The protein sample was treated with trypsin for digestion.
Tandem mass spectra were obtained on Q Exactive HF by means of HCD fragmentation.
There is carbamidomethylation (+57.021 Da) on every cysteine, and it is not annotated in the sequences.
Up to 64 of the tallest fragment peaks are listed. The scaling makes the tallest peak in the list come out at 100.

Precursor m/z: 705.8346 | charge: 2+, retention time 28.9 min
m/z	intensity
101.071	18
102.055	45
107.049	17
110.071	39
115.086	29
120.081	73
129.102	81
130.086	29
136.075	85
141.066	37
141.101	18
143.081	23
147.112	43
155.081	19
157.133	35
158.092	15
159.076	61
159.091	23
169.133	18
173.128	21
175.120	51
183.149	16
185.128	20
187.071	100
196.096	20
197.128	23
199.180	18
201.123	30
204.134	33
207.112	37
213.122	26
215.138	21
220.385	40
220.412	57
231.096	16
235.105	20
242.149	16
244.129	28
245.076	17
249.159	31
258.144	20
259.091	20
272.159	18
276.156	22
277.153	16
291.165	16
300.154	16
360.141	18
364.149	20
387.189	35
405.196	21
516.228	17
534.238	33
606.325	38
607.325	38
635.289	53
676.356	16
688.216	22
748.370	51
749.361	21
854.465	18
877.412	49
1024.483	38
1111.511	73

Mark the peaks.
{"147.112": "y1", "276.156": "y2", "405.196": "y3", "534.238": "y4", "635.289": "y5", "748.370": "y6", "877.412": "y7", "1024.483": "y8", "1111.511": "y9", "187.071": "b2", "300.154": "b3", "387.189": "b4", "129.102": "y1-18", "130.086": "y1-17", "258.144": "y2-18", "516.228": "y4-18", "159.076": "a2", "272.159": "a3", "360.141": "internal-TEE", "364.149": "internal-SFE", "102.055": "immonium E", "120.081": "immonium F"}

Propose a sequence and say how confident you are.
GEISFELTEEEK (prob. 0.99)

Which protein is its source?
Endoplasmin, putative (PF3D7_1222300, Q8I0V4), residues 615 to 626.

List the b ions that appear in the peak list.
b2, b3 and b4.